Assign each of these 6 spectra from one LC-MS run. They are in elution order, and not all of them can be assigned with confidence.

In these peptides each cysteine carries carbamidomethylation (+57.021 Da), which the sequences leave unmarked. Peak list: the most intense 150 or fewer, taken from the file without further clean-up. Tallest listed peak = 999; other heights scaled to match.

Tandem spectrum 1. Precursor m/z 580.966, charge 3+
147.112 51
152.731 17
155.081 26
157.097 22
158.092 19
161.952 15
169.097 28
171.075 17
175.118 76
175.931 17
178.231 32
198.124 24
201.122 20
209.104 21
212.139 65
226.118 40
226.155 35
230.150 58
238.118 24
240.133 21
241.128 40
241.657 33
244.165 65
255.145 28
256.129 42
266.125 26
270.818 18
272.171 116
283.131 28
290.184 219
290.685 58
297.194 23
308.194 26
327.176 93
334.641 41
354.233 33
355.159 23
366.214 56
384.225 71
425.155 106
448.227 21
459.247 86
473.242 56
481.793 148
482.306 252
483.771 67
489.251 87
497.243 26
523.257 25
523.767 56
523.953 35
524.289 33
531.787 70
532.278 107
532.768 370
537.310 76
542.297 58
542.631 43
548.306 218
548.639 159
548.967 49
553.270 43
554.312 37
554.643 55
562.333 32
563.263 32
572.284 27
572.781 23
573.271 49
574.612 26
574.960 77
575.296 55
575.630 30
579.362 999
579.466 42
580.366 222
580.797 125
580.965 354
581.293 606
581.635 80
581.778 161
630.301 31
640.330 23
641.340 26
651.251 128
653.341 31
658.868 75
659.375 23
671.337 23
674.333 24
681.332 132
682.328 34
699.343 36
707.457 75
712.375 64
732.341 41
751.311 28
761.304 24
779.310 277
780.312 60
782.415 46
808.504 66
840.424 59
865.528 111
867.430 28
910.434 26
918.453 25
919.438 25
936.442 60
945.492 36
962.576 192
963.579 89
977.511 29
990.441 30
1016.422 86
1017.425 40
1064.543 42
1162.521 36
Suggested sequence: TRS(ph)PEQPGTKPPLPR (0.95)
Mods: phosphorylation on S3
Molecular formula: C72H122N23O25P
Calculated mass: 1739.8720 Da
Labelled peaks: 579.362 (y5) | 580.965 (p^3) | 779.310 (b6) | 482.306 (y4) | 580.366 (y5 M+1) | 290.184 (y5^2) | 548.306 (p-H3PO4^3) | 962.576 (y9) | 548.639 (p-H3PO4^3 M+1) | 481.793 (y9^2) | 681.332 (b6-H3PO4) | 651.251 (b5) | 272.171 (y2) | 865.528 (y8) | 425.155 (b3) | 327.176 (b3-H3PO4) | 963.579 (y9 M+1) | 1016.422 (b9-H2O) | 574.960 (p-H2O^3) | 537.310 (y10-NH3^2) | 175.118 (y1) | 707.457 (y6) | 658.868 (y12^2) | 384.225 (internal PGTK) | 808.504 (y7) | 212.139 (internal TK-H2O) | 936.442 (b9-H3PO4) | 780.312 (b6 M+1) | 290.685 (y5^2 M+1) | 230.150 (internal TK) | 575.296 (p-H2O^3 M+1) | 553.270 (b5-H3PO4) | 1064.543 (b10-H3PO4) | 256.129 (internal PGT) | 226.118 (internal QP) | 241.128 (b2-NH3) | 1017.425 (b9-H2O M+1) | 1162.521 (b10) | 226.155 (internal KP) | 241.657 (y4^2) | 354.233 (y6^2) | 562.333 (y5-NH3) | 630.301 (b11^2) | 575.630 (p-H2O^3 M+2) | 255.145 (y2-NH3) | 751.311 (a6) | 308.194 (internal PPL) | 155.081 (internal PG) | 198.124 (internal QP-CO) | 761.304 (b6-H2O) | 238.118 (internal PGT-H2O) | 659.375 (y12^2 M+1) | 355.159 (internal PEQ) | 158.092 (y1-NH3)

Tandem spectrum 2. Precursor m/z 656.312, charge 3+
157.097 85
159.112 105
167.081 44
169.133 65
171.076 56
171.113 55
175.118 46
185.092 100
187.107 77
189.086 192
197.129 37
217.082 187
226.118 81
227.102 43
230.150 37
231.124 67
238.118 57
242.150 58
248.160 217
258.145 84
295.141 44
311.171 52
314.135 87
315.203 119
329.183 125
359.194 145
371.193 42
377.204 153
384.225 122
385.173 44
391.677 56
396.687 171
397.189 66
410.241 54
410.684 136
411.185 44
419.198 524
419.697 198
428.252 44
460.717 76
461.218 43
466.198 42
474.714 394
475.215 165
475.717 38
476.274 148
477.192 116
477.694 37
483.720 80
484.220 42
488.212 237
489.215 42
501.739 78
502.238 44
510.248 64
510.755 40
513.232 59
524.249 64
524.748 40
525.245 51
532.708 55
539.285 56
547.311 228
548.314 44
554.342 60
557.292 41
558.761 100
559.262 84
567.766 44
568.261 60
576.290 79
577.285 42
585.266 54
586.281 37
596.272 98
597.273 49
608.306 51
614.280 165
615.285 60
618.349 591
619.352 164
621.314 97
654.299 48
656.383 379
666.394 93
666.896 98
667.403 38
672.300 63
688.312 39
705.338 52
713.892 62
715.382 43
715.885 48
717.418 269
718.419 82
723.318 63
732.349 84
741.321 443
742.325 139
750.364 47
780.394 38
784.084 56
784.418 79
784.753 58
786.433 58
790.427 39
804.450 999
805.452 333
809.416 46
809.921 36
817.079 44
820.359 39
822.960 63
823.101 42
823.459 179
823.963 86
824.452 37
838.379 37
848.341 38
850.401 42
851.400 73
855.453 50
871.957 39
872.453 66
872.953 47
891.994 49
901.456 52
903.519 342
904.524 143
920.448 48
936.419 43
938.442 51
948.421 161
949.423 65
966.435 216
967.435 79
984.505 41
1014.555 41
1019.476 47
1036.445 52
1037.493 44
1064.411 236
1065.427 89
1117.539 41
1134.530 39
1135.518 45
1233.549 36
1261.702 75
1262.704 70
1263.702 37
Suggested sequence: SEDRPSS(ph)PQVSVAAVETK (0.95)
Mods: phosphorylation on S7
Molecular formula: C78H132N23O34P
Calculated mass: 1965.9045 Da
Labelled peaks: 804.450 (y8) | 618.349 (y6) | 741.321 (b7-H3PO4) | 903.519 (y9) | 805.452 (y8 M+1) | 717.418 (y7) | 488.212 (b4) | 1064.411 (b9) | 547.311 (y5) | 248.160 (y2) | 966.435 (b9-H3PO4) | 189.086 (a2) | 217.082 (b2) | 619.352 (y6 M+1) | 377.204 (y3) | 476.274 (y4) | 359.194 (y3-H2O) | 904.524 (y9 M+1) | 742.325 (b7-H3PO4 M+1) | 329.183 (internal SVAA) | 159.112 (internal VS-CO) | 185.092 (internal PS) | 157.097 (internal PS-CO) | 258.145 (internal SVA) | 718.419 (y7 M+1) | 226.118 (internal PQ) | 483.720 (b9-H3PO4^2) | 967.435 (b9-H3PO4 M+1) | 187.107 (internal VS) | 672.300 (b6) | 786.433 (y8-H2O) | 242.150 (internal VAA) | 532.708 (b9^2) | 171.113 (internal VA) | 585.266 (b5) | 167.081 (internal PS-H2O) | 548.314 (y5 M+1) | 489.215 (b4 M+1) | 484.220 (b9-H3PO4^2 M+1) | 371.193 (internal AAVE) | 1014.555 (y10-NH3) | 230.150 (y2-H2O) | 838.379 (b8-H3PO4)

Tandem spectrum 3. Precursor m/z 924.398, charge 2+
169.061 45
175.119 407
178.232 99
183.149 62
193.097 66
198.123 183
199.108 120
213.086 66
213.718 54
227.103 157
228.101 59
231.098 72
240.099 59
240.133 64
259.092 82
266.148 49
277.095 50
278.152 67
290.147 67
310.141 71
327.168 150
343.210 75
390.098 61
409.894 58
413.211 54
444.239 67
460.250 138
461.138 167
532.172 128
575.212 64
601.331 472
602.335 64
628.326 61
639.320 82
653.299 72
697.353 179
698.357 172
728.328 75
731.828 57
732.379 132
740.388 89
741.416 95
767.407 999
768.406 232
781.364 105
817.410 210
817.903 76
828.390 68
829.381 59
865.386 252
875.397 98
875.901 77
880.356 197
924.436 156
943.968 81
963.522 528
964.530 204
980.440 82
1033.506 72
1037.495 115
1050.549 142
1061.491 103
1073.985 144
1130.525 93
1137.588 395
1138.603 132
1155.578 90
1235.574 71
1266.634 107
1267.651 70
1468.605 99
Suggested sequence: TSS(ph)KESSPVPS(ph)PTLDR (0.75) or T(ph)SSKESSPVPS(ph)PTLDR (0.15) or TS(ph)SKESSPVPS(ph)PTLDR (0.10)
The peaks do not settle the modification site.
Labelled peaks (first sequence): 767.407 (y7-H3PO4) | 963.522 (y9-H3PO4) | 601.331 (y5) | 175.119 (y1) | 1137.588 (y11-H3PO4) | 865.386 (y7) | 768.406 (y7-H3PO4 M+1) | 964.530 (y9-H3PO4 M+1) | 1050.549 (y10-H3PO4) | 199.108 (internal PT) | 1266.634 (y12-H3PO4) | 781.364 (y14-H3PO4^2) | 1061.491 (y9) | 875.397 (p-H3PO4^2) | 1130.525 (y10-H2O) | 875.901 (p-H3PO4^2 M+1) | 1235.574 (y11) | 290.147 (y2) | 602.335 (y5 M+1)

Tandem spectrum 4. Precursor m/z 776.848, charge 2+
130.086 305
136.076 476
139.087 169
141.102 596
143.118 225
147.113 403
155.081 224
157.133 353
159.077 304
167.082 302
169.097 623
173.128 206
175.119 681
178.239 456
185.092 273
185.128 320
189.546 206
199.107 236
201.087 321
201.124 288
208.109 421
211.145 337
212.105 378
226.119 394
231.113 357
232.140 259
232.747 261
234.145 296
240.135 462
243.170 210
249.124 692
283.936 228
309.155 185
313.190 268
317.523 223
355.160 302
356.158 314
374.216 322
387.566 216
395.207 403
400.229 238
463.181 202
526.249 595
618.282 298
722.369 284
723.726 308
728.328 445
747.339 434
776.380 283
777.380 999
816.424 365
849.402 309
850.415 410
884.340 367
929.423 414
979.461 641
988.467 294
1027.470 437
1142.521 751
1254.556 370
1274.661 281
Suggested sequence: ALQYEQT(ph)LMYGR (0.99)
Mods: phosphorylation on T7
Molecular formula: C65H102N17O23PS
Calculated mass: 1551.6793 Da
Labelled peaks: 1142.521 (y9-H3PO4) | 175.119 (y1) | 979.461 (y8-H3PO4) | 526.249 (y4) | 136.076 (Imm-Y) | 1027.470 (b8) | 850.415 (y7-H3PO4) | 395.207 (y3) | 157.133 (a2) | 185.128 (b2) | 722.369 (y6-H3PO4) | 313.190 (b3) | 232.140 (y2)

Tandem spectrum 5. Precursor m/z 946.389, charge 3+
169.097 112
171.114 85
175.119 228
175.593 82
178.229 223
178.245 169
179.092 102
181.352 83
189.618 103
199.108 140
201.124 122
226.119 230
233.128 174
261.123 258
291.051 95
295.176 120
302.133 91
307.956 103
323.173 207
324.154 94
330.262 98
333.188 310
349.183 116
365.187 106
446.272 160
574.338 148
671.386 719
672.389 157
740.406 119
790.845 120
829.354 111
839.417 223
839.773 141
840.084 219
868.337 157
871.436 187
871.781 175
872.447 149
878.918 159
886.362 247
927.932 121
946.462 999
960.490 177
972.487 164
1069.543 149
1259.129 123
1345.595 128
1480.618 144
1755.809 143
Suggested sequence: GPPEGSETMPYIDES(ph)PTMS(ph)PQLSAR (0.85) or anything else (0.15)
Mods: phosphorylation on S15 and phosphorylation on S19
Molecular formula: C113H179N29O48P2S2
Calculated mass: 2836.1374 Da
Labelled peaks: 671.386 (y6) | 333.188 (y3) | 886.362 (b9) | 175.119 (y1) | 972.487 (y9-H3PO4) | 446.272 (y4) | 672.389 (y6 M+1) | 1069.543 (y10-H3PO4) | 1480.618 (y13-H3PO4) | 740.406 (y7-H3PO4) | 324.154 (internal PPE)

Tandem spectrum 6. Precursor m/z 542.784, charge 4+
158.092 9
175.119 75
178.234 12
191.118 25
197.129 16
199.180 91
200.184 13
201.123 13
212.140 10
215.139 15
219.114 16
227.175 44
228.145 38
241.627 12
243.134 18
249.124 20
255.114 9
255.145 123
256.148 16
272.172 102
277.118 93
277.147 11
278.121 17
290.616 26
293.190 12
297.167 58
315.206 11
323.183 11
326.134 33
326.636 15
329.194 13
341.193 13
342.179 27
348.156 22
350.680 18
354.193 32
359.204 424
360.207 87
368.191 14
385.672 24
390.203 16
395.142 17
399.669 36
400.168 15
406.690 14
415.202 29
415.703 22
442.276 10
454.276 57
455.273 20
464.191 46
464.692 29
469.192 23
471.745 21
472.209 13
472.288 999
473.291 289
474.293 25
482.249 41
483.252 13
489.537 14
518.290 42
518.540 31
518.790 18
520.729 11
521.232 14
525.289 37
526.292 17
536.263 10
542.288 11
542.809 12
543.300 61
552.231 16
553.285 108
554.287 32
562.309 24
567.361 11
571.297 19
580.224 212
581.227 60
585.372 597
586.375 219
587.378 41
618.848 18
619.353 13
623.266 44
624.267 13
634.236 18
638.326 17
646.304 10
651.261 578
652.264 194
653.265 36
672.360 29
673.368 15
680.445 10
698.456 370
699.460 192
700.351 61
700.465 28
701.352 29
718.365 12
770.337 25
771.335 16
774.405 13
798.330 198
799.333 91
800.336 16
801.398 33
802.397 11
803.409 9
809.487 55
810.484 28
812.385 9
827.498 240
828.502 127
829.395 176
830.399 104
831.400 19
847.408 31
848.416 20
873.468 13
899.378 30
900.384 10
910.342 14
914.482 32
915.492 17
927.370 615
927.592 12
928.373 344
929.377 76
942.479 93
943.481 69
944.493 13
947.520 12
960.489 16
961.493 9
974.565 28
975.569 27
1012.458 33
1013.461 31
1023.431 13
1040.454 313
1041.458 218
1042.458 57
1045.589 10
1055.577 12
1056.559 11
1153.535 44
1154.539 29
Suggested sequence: DSRPLS(ph)PVLHLVKDESPAK (0.80) or anything else (0.20)
Labelled peaks: 518.290 (p-H3PO4^4) | 518.540 (p-H3PO4^4 M+1) | 562.309 (y10^2) | 618.848 (y11^2) | 518.790 (p-H3PO4^4 M+2) | 638.326 (b6-H3PO4) | 368.191 (b7-H3PO4^2) | 201.123 (y2-NH3) | 774.405 (y7) | 873.468 (y8) | 619.353 (y11^2 M+1) | 947.520 (b9-H3PO4) | 315.206 (y3) | 646.304 (y6)

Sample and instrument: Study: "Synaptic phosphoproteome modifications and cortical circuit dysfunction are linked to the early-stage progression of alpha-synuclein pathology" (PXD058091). The sample was prepared from Mus musculus. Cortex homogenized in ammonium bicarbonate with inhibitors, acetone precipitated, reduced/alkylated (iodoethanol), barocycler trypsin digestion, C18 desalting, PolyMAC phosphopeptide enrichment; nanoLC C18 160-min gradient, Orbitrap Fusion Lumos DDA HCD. Experimental condition: strain: C57; material: sensorimotor cortex homogenate; treatment: monomeric alpha-synuclein (control); time: 3 months post-injection; extract: phosphopeptide enrichment (PolyMAC). Digestion protease: trypsin. Precursors were fragmented using HCD; instrument: Orbitrap Fusion Lumos.